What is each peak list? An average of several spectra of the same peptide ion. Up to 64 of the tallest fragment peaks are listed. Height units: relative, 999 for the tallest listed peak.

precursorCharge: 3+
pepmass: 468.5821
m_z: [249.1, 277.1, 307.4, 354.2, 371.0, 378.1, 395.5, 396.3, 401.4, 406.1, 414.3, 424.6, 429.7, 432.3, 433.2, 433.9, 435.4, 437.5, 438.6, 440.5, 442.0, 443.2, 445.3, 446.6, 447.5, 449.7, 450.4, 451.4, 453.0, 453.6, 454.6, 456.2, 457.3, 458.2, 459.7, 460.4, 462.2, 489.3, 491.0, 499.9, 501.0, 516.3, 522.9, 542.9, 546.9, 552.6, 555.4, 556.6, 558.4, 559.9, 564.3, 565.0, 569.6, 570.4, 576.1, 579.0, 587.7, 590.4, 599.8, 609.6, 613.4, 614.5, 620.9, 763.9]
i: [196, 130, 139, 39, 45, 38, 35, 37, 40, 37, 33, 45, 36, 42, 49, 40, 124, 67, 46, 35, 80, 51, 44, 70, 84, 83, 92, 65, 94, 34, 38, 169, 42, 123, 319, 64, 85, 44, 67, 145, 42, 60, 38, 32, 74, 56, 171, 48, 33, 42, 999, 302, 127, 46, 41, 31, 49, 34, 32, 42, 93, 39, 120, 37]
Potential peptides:
  YLEEGAKPPFPR, 99%
Monoisotopic mass: 1402.7245 Da
Intensity explained: 40%
Protein: Serine/threonine-protein kinase shk1/pak1 (shk1, P50527)
Residues: 209-220
Species: Schizosaccharomyces pombe
Marked peaks: {"516.3": "y4", "613.4": "y5", "307.4": "y5++", "435.4": "y8++", "499.9": "y9++", "564.3": "y10++", "620.9": "y11++", "277.1": "b2", "406.1": "b3", "555.4": "y10-H2O++", "249.1": "a2", "614.5": "y5 isotope"}

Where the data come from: The sample is from Schizosaccharomyces pombe. Frag. method: CID. Expect fragment mass errors of up to 0.5 m/z.